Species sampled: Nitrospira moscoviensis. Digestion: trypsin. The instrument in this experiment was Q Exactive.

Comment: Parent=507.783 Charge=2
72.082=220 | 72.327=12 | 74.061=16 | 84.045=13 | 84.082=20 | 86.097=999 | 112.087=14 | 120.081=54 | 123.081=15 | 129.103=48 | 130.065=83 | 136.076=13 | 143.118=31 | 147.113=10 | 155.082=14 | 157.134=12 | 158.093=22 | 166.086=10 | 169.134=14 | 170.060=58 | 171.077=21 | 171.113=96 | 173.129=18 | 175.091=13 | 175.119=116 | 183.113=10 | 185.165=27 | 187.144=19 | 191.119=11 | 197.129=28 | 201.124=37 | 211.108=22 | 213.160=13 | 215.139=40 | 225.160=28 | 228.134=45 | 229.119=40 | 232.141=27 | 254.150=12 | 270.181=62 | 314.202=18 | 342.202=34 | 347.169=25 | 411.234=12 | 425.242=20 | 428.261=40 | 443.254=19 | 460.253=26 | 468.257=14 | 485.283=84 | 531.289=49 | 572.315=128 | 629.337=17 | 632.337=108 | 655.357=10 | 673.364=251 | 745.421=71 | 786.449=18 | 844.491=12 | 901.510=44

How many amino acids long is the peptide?
9 residues.

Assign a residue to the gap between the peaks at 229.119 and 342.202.
gap=113.083; residue=leucine or isoleucine (L/I); residue mass=113.084

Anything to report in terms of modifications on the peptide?
None.

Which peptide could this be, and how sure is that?
1. EVLDVVQGR - confident

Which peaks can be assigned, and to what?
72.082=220 imm V | 72.327=12 ? | 74.061=16 ? | 84.045=13 imm E-H2O | 84.082=20 ? | 86.097=999 imm L/I | 112.087=14 imm R-NH3 | 120.081=54 ? | 123.081=15 ? | 129.103=48 ? | 130.065=83 ? | 136.076=13 ? | 143.118=31 ? | 147.113=10 ? | 155.082=14 ? | 157.134=12 ? | 158.093=22 y1-NH3 | 166.086=10 ? | 169.134=14 ? | 170.060=58 ? | 171.077=21 ? | 171.113=96 ? | 173.129=18 ? | 175.091=13 ? | 175.119=116 y1 | 183.113=10 ? | 185.165=27 internal VL-CO | 187.144=19 ? | 191.119=11 ? | 197.129=28 ? | 201.124=37 a2 | 211.108=22 b2-H2O | 213.160=13 internal VL | 215.139=40 ? | 225.160=28 ? | 228.134=45 internal VQ | 229.119=40 b2 | 232.141=27 y2 | 254.150=12 ? | 270.181=62 ? | 314.202=18 ? | 342.202=34 b3 | 347.169=25 ? | 411.234=12 ? | 425.242=20 ? | 428.261=40 ? | 443.254=19 ? | 460.253=26 ? | 468.257=14 ? | 485.283=84 ? | 531.289=49 ? | 572.315=128 ? | 629.337=17 ? | 632.337=108 ? | 655.357=10 ? | 673.364=251 y6 | 745.421=71 ? | 786.449=18 y7 | 844.491=12 ? | 901.510=44 ?
Probable co-eluting peptide: IGVLTALGDR (2+, m/z 507.80): b2 171.113, b3 270.181, y3 347.169, y4 460.253, y5 531.289, y6 632.337, y7 745.421, y8 844.491, y9 901.510